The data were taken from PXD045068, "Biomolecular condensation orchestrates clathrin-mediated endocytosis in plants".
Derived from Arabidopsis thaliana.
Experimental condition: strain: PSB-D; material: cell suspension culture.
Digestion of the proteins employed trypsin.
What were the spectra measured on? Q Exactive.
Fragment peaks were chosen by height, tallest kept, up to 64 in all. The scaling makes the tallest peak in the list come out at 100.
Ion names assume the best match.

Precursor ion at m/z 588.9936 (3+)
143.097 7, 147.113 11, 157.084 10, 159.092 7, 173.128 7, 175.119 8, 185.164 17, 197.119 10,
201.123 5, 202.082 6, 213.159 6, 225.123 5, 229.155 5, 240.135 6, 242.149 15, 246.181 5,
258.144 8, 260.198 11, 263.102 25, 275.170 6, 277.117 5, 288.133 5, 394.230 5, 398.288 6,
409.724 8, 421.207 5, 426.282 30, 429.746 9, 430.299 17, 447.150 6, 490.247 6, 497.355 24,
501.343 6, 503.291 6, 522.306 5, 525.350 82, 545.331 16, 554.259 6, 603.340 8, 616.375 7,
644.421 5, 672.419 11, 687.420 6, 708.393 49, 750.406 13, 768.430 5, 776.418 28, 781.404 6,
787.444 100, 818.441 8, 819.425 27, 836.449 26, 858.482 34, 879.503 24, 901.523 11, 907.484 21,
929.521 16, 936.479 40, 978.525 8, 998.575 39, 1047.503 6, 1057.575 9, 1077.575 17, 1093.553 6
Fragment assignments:
| m/z | ion |
|---|---|
| 147.11 | y1 |
| 260.20 | y2 |
| 430.30 | y4 |
| 545.33 | y5 |
| 708.39 | y6 |
| 836.45 | y7 |
| 907.48 | y8 |
| 978.53 | y9 |
| 1093.55 | y10 |
| 776.42 | y14++ |
| 426.28 | b4 |
| 525.35 | b5 |
| 672.42 | b6 |
| 787.44 | b7 |
| 394.23 | b7++ |
| 858.48 | b8 |
| 429.75 | b8++ |
| 929.52 | b9 |
| 1057.58 | b10 |
| 818.44 | y7-H2O |
| 819.43 | y7-NH3 |
| 409.72 | y7-H2O++ |
| 398.29 | a4 |
| 497.36 | a5 |
| 644.42 | a6 |
| 901.52 | a9 |
| 185.16 | internal VL-CO |
| 213.16 | internal VL |
| 263.10 | internal FD |
Interpretation: RGVLVFDAAQYDGILK
Posterior probability: 99%
Elemental formula: C81H129N21O23
Monoisotopic mass: 1763.9570 Da
Matched intensity: 66%
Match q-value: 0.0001
Measured neutral mass: 1763.959 Da